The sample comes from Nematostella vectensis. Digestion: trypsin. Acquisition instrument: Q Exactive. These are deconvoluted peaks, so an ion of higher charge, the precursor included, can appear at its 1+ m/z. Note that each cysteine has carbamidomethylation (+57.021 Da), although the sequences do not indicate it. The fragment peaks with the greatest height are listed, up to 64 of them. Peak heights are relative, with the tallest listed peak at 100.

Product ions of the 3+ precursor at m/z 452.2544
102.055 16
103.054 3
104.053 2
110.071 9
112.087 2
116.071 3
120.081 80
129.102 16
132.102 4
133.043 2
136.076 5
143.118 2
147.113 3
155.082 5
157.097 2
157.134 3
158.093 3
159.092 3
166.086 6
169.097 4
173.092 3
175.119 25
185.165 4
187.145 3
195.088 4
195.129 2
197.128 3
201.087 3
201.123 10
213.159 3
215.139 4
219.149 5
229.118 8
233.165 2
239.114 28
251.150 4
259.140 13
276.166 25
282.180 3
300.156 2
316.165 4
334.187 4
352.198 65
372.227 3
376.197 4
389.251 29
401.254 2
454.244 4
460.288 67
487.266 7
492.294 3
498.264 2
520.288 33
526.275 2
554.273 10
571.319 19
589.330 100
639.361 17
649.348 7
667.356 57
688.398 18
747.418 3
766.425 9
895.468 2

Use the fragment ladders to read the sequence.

With m/z 452.2544 and charge 3+, the precursor has a neutral mass of 1353.741 Da.

y-ion ladder, read starting at the C-terminus, from H2O plus a proton (19.018):
y1 175.119: +156.101 = R
y2 276.166: +101.047 = T
y3 389.251: +113.085 = L/I
y4 460.288: +71.037 = A
y5 589.330: +129.042 = E
y6 688.398: +99.068 = V
From the last y ion to the whole peptide (MH+): 666.35 = a gap, not read here

Reading from the N-terminal end, the b series starts at a proton (1.007):
b2 239.114: +238.107 = a gap consistent with H + T
b3 352.198: +113.084 = L/I
b5 520.288: +168.090 = a gap consistent with A + P
b6 667.356: +147.068 = F
b7 766.425: +99.069 = V
b8 895.468: +129.043 = E

Putting the steps together: {238.107}L{168.090}FVEALTR. This is not a full sequence. L is written for L/I.

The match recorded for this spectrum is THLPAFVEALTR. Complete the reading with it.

Gap 238.107 -> TH (238.107)
Gap 168.090 -> PA (168.090)
Total: 1353.740 Da calculated, 1353.741 Da from the precursor.

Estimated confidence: firm, 99%
Annotated peaks:
- E immonium, 102.055
- H immonium, 110.071
- R-NH3 immonium, 112.087
- F immonium, 120.081
- y1-NH3, 158.093
- internal-PA, 169.097
- internal-EA-CO, 173.092
- y1, 175.119
- internal-LT-CO, 187.145
- y3++, 195.129
- internal-LT-H2O, 197.128
- internal-EA, 201.087
- internal-VE-CO, 201.123
- internal-LT, 215.139
- internal-VE, 229.118
- b2, 239.114
- internal-HL, 251.150
- y2-NH3, 259.140
- y2, 276.166
- internal-LPA, 282.180
- internal-VEA, 300.156
- internal-PAF, 316.165
- b3, 352.198
- y3-NH3, 372.227
- y3, 389.251
- y4, 460.288
- a5, 492.294
- b5, 520.288
- y5-H2O, 571.319
- y5, 589.330
- a6, 639.361
- b6-H2O, 649.348
- b6, 667.356
- y6, 688.398
- b7, 766.425
- b8, 895.468